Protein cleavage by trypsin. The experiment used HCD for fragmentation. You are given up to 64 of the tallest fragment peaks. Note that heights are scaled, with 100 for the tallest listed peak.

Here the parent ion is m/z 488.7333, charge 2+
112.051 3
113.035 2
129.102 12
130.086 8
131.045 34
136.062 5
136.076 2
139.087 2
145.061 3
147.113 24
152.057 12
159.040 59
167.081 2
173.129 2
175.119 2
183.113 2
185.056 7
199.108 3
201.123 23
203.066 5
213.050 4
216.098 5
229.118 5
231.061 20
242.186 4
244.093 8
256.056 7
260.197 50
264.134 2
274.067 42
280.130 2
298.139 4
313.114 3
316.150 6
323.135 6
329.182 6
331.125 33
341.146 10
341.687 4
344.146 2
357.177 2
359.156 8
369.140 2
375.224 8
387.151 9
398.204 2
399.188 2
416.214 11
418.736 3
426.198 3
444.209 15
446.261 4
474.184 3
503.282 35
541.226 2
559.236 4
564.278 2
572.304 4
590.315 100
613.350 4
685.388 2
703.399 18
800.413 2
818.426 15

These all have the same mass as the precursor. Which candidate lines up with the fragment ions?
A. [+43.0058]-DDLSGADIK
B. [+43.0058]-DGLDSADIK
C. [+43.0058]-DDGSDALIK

A
Matching b and y ions: 12 for A, 6 for B and 6 for C.

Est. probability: 99%
Matched peaks: 129.102 = y1-H2O | 130.086 = y1-NH3 | 131.045 = a1 | 145.061 = int. SG | 147.113 = y1 | 159.040 = b1 | 173.129 = int. LS-CO | 183.113 = int. LS-H2O | 201.123 = int. LS | 216.098 = int. SGA | 229.118 = int. DL | 242.186 = y2-H2O | 244.093 = int. GAD | 256.056 = b2-H2O | 260.197 = y2 | 274.067 = b2 | 298.139 = int. DLS-H2O | 316.150 = int. DLS | 329.182 = int. LSGA | 331.125 = int. SGAD | 357.177 = int. GADI | 359.156 = a3 | 369.140 = b3-H2O | 375.224 = y3 | 387.151 = b3 | 446.261 = y4 | 474.184 = b4 | 503.282 = y5 | 572.304 = y6-H2O | 590.315 = y6 | 685.388 = y7-H2O | 703.399 = y7 | 800.413 = y8-H2O | 818.426 = y8